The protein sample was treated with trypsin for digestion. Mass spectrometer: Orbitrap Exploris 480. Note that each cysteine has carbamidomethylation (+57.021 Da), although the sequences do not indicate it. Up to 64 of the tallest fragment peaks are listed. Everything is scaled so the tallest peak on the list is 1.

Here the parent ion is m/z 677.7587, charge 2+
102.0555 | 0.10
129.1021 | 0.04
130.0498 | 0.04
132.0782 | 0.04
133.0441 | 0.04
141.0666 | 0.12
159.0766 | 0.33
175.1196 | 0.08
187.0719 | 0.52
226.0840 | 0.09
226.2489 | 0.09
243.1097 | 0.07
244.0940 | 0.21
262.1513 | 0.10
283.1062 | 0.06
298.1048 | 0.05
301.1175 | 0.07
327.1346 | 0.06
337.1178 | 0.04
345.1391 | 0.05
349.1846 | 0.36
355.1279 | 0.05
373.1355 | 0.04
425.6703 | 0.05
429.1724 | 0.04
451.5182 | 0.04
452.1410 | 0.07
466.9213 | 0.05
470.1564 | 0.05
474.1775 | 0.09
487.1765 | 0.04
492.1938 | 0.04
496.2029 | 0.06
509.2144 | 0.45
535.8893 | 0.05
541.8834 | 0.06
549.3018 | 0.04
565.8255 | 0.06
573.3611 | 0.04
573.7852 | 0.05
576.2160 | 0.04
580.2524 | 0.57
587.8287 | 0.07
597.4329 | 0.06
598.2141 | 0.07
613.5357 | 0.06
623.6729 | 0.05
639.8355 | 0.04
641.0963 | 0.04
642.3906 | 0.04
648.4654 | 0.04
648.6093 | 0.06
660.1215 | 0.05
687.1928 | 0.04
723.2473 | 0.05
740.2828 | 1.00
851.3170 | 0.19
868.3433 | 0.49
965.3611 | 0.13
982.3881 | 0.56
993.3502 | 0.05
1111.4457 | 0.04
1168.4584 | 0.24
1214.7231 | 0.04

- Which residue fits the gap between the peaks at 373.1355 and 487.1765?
  It works out to 114.0410, which fits asparagine (N) (residue mass 114.0429).

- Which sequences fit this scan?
  GEGENQCACSSR [high]

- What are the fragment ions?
  102.0555 Imm-E, 133.0441 Imm-C(cam), 159.0766 a2, 175.1196 y1, 187.0719 b2, 226.0840 b3-H2O, 243.1097 int. NQ, 244.0940 b3, 262.1513 y2, 283.1062 int. GEN-H2O, 301.1175 int. GEN, 345.1391 a4, 349.1846 y3, 355.1279 b4-H2O, 373.1355 b4, 425.6703 y7-H2O^2, 429.1724 int. GENQ, 470.1564 b5-NH3, 474.1775 int. NQCA, 487.1765 b5, 492.1938 y4-NH3, 509.2144 y4, 576.2160 y10-NH3^2, 580.2524 y5, 598.2141 b6-NH3, 740.2828 y6, 851.3170 y7-NH3, 868.3433 y7, 965.3611 y8-NH3, 982.3881 y8, 1168.4584 y10

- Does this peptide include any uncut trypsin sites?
  Zero missed sites.